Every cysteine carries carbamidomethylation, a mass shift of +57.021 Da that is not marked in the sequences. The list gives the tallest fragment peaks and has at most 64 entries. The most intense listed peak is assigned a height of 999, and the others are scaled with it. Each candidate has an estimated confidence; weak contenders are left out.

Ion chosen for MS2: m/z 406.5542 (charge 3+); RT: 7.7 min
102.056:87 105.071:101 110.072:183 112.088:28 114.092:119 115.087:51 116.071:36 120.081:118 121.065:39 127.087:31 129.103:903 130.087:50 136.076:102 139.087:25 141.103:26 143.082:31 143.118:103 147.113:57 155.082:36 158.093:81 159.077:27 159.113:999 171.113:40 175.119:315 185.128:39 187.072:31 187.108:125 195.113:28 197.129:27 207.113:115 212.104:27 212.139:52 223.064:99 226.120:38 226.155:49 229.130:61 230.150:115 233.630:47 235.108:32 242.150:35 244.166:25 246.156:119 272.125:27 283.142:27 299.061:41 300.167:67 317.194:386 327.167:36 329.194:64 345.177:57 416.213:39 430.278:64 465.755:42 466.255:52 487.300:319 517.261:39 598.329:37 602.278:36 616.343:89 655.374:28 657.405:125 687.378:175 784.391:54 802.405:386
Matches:
1) SVTKDAEGLAAR (confidence 99%)
Mods: none; Formula: C50H88N16O19; Calculated mass: 1216.6412 Da; Mass error: -0.3 ppm; Explained intensity: 60%; Cleavages seen: 10 of 11; Protein match: Integrator complex subunit 4 (INTS4, Q96HW7); Position in protein: 183-194; Species: Homo sapiens; Neutral mass: 1216.641 Da
Peak labels:
- 102.056: imm. E
- 112.088: imm. R-NH3
- 115.087: int AA-CO
- 143.082: int AA
- 143.118: int GL-CO
- 158.093: y1-NH3
- 159.077: int DA-CO
- 159.113: a2
- 171.113: int GL
- 175.119: y1
- 185.128: int LA
- 187.072: int DA
- 187.108: b2
- 212.139: int TK-H2O
- 229.130: y2-NH3
- 230.150: int TK
- 242.150: int GLA
- 246.156: y2
- 300.167: y3-NH3
- 317.194: y3
- 327.167: int TKD-H2O
- 345.177: int TKD
- 416.213: int TKDA
- 430.278: y4
- 465.755: y9++
- 487.300: y5
- 598.329: y6-H2O
- 616.343: y6
- 687.378: y7
- 784.391: y8-H2O
- 802.405: y8

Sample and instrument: The sample was prepared from Homo sapiens. Digestion protease: trypsin. Peptides were fragmented with HCD.